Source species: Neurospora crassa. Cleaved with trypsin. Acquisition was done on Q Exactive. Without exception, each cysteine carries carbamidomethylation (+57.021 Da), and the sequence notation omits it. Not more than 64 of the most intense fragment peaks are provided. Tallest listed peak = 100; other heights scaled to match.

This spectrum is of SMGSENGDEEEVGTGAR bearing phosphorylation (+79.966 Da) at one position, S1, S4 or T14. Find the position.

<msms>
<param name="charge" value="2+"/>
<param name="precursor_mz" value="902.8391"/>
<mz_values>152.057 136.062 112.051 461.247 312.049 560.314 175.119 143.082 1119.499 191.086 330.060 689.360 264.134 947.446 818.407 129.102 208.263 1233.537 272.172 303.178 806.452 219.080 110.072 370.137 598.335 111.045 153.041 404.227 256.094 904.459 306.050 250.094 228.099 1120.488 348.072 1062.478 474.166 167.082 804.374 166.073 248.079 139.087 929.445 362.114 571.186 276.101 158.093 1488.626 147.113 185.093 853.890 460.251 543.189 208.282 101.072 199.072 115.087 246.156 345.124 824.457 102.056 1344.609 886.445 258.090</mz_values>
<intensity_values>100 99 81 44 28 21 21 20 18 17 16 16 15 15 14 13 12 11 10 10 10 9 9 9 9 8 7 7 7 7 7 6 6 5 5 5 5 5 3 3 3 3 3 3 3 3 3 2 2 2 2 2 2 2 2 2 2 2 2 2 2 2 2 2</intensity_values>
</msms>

It is on S4, making the peptide SMGS(ph)ENGDEEEVGTGAR. S4 fits b2 at 219.080 and b3 at 276.101; the alternative, S1, fails to. The fragment evidence, y5 at 461.247, y6 at 560.314 and y11 at 1119.499, agrees with S4 but not with T14.

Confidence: very high
Peak identities: {"E immonium": 102.06, "y1-NH3": 158.09, "y1": 175.12, "a2": 191.09, "b2": 219.08, "y2": 246.16, "b3-H2O": 258.09, "b3": 276.10, "y3": 303.18, "b4-H3PO4": 345.12, "y4": 404.23, "y5": 461.25, "b5-H3PO4": 474.17, "y6": 560.31, "y7": 689.36, "y8": 818.41, "y9-H2O": 929.45, "y9": 947.45, "y10": 1062.48, "y11": 1119.50, "y12": 1233.54, "y15-H3PO4": 1488.63}